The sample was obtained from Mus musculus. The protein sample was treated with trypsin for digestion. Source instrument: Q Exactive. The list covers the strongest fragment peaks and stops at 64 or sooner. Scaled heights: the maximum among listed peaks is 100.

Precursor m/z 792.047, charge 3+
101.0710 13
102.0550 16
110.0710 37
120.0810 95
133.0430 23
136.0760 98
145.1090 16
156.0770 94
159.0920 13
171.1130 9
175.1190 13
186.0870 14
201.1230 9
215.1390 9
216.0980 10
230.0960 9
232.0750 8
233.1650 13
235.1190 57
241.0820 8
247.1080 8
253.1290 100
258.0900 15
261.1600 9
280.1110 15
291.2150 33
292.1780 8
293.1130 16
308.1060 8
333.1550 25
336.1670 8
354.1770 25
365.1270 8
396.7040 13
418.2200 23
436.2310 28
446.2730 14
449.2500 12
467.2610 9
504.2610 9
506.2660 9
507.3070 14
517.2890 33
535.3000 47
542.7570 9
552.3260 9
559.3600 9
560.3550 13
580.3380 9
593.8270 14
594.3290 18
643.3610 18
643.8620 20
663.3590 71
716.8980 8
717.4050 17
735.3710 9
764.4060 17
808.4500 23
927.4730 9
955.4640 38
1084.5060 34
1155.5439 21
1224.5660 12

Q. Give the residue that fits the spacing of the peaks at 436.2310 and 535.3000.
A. The separation is 99.0690, consistent with valine (V) at residue mass 99.0684.

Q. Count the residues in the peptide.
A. It has 19 residues.

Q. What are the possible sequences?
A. [iTRAQ4plex]-FGSVQEYEAC[Carbamidomethyl]FGQFILTPH, confident

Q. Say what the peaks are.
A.
mz,ion
101.0710,imm(Q)
102.0550,imm(E)
110.0710,imm(H)
120.0810,imm(F)
133.0430,imm(C(cam))
136.0760,imm(Y)
145.1090,intact tag
156.0770,y1
186.0870,int GQ
215.1390,int LT
232.0750,int AC[Carbamidomethyl]
233.1650,int FI-28
235.1190,y2-18
253.1290,y2
261.1600,int FI
280.1110,int C[Carbamidomethyl]F-28
292.1780,b1
293.1130,int EY
308.1060,int C[Carbamidomethyl]F
333.1550,int FGQ
336.1670,y3-18
354.1770,y3
365.1270,int C[Carbamidomethyl]FG
418.2200,b3-18
436.2310,b3
449.2500,y4-18
467.2610,y4
507.3070,a4
517.2890,b4-18
535.3000,b4
663.3590,b5
927.4730,a7
955.4640,b7
1084.5060,b8
1155.5439,b9

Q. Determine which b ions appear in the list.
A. b1, b3, b4, b5, b7, b8 and b9.

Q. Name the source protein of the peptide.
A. Multifunctional protein CAD (Cad, B2RQC6), residues 2152 to 2170.

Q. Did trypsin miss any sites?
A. No site was missed.